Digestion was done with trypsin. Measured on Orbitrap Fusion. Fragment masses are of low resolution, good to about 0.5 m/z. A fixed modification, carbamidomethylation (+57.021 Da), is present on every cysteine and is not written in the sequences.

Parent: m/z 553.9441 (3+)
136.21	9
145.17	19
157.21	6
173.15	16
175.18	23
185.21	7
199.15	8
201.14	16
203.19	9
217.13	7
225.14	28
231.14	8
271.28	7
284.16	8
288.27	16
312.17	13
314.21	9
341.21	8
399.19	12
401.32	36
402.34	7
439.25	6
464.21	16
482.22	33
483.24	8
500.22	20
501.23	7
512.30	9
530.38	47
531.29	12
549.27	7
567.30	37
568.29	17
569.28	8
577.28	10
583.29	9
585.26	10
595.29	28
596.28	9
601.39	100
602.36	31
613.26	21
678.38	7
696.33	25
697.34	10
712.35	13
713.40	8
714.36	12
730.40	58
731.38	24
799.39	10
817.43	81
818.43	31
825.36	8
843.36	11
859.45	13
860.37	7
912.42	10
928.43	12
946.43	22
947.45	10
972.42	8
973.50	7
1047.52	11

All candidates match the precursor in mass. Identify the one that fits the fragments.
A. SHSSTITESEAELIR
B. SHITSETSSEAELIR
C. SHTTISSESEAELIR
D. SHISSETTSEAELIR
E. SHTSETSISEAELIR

A.

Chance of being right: 0.99
Labelled peaks: 175.18 = y(1), 201.14 = y(3)²⁺, 225.14 = b(2), 271.28 = y(2)-NH3, 284.16 = a(3), 288.27 = y(2), 312.17 = b(3), 399.19 = b(4), 401.32 = y(3), 402.34 = y(3) isotope, 482.22 = b(5)-H2O, 483.24 = b(5)-H2O isotope, 500.22 = b(5), 501.23 = b(5) isotope, 512.30 = y(4)-H2O, 530.38 = y(4), 531.29 = y(4) isotope, 595.29 = b(6)-H2O, 596.28 = b(6)-H2O isotope, 601.39 = y(5), 602.36 = y(5) isotope, 613.26 = b(6), 696.33 = b(7)-H2O, 697.34 = b(7)-H2O isotope, 714.36 = b(7), 730.40 = y(6), 731.38 = y(6) isotope, 817.43 = y(7), 818.43 = y(7) isotope, 825.36 = b(8)-H2O, 843.36 = b(8), 912.42 = b(9)-H2O, 946.43 = y(8), 947.45 = y(8) isotope, 1047.52 = y(9)